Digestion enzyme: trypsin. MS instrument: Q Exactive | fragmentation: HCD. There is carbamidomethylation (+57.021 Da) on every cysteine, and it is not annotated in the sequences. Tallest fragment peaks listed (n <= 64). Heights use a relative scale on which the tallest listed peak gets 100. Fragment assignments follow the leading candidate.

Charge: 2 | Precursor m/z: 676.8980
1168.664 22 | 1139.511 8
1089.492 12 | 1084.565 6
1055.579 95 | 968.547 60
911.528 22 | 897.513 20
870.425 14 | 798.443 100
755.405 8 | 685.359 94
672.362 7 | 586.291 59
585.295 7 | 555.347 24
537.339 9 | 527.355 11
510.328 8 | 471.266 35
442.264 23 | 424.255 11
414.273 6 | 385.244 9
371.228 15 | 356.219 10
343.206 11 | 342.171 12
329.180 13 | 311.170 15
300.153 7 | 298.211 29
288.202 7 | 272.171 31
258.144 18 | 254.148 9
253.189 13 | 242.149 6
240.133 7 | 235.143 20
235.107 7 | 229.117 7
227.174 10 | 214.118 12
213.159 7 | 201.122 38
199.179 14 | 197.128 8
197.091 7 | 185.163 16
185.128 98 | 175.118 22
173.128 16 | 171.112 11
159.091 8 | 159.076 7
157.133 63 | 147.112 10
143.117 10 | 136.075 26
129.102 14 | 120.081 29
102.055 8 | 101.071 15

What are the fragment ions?
y1	175.12
y2	272.17
y3	343.21
y4	471.27
y5	586.29
y6	685.36
y7	798.44
y8	911.53
y9	968.55
y10	1055.58
y11	1168.66
b2	185.13
b3	298.21
b4	385.24
b5	442.26
b6	555.35
b5-H2O	424.26
b6-H2O	537.34
a2	157.13
a6	527.36
internal GL-CO	143.12
internal GL	171.11
internal LS-CO	173.13
internal LV-CO	185.16
internal LL-CO	199.18
internal LS	201.12
internal LV	213.16
internal LL	227.17
internal LSG-H2O	240.13
internal LSG	258.14
internal LLSG	371.23
imm Q	101.07

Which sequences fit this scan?
ALLSGLLVDQAPR
How sure: 99%

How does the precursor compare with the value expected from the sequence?
A theoretical m/z of 676.8985 puts the error at -0.7 ppm.